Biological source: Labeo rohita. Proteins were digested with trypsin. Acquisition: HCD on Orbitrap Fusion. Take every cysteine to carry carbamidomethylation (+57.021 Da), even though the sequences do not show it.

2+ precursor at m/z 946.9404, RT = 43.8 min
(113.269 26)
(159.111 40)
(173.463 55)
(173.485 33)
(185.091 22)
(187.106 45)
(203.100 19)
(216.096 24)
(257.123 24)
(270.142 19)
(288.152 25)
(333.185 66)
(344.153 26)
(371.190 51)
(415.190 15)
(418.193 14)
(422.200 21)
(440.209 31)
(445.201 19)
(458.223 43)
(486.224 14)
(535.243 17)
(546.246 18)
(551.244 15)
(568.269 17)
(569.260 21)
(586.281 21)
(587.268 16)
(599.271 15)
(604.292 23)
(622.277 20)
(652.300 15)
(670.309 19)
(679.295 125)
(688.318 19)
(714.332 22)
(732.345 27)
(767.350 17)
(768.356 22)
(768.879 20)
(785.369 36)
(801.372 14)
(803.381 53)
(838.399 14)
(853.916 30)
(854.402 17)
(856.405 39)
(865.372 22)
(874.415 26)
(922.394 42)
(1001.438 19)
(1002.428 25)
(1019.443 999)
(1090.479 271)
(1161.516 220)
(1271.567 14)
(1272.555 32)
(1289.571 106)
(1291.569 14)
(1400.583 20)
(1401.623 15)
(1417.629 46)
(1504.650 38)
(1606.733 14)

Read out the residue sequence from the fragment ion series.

The neutral mass calculated from the precursor m/z 946.9404 and charge 2+ is 1891.866 Da.

y ladder, starting at 19.018 for water plus a proton, read from the C-terminus:
y? 333.185: +314.167 = perhaps K + W (order unknown)
y? 535.243: +202.058 = perhaps A + M, or D + S (order unknown)
y? 622.277: +87.034 = S
y? 679.295: +57.018 = G
y? 865.372: +186.077 = W
y? 922.394: +57.022 = G
y? 1019.443: +97.049 = P
y? 1090.479: +71.036 = A
y? 1161.516: +71.037 = A
y? 1289.571: +128.055 = Q
y? 1417.629: +128.058 = Q
y? 1504.650: +87.021 = S
End of the y ladder to MH+: 388.22 = a gap of unknown composition

b series | from N-terminus | start H+ (1.007):
b? 187.106: +186.099 = perhaps W, or S + V (order unknown)
b? 288.152: +101.046 = T
b? 604.292: +316.140 = perhaps C(+57.02) + R (order unknown)
b? 732.345: +128.053 = Q
b? 803.381: +71.036 = A
b? 874.415: +71.034 = A

Given the precursor mass, the b ion at 288.152 and the y ion at 1504.650 break bonds that are 101.08 apart: T

Result: <186.099>TTSQQAAPGWGS<202.058><314.167>, incomplete where a mass is shown.

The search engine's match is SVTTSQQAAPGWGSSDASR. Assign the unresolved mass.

Gap 186.099 -> SV (186.100)
Gap 202.058 -> SD (202.059)
Gap 314.167 -> ASR (314.170)
Total: 1891.866 Da calculated, 1891.866 Da from the precursor.

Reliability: 99%
Labelled peaks:
| m/z | ion |
|---|---|
| 159.11 | a2 |
| 185.09 | int(TT-H2O) |
| 187.11 | b2 |
| 203.10 | int(TT) |
| 216.10 | int(SQ) |
| 257.12 | int(QQ) |
| 270.14 | b3-H2O |
| 288.15 | b3 |
| 333.19 | y3 |
| 344.15 | int(SQQ) |
| 371.19 | b4-H2O |
| 415.19 | int(SQQA) |
| 445.20 | int(TSQQ) |
| 458.22 | b5-H2O |
| 535.24 | y5 |
| 586.28 | b6-H2O |
| 587.27 | b6-NH3 |
| 604.29 | b6 |
| 622.28 | y6 |
| 679.30 | y7 |
| 714.33 | b7-H2O |
| 732.35 | b7 |
| 785.37 | b8-H2O |
| 803.38 | b8 |
| 856.41 | b9-H2O |
| 865.37 | y8 |
| 874.42 | b9 |
| 922.39 | y9 |
| 1001.44 | y10-H2O |
| 1002.43 | y10-NH3 |
| 1019.44 | y10 |
| 1090.48 | y11 |
| 1161.52 | y12 |
| 1271.57 | y13-H2O |
| 1272.56 | y13-NH3 |
| 1289.57 | y13 |
| 1417.63 | y14 |
| 1504.65 | y15 |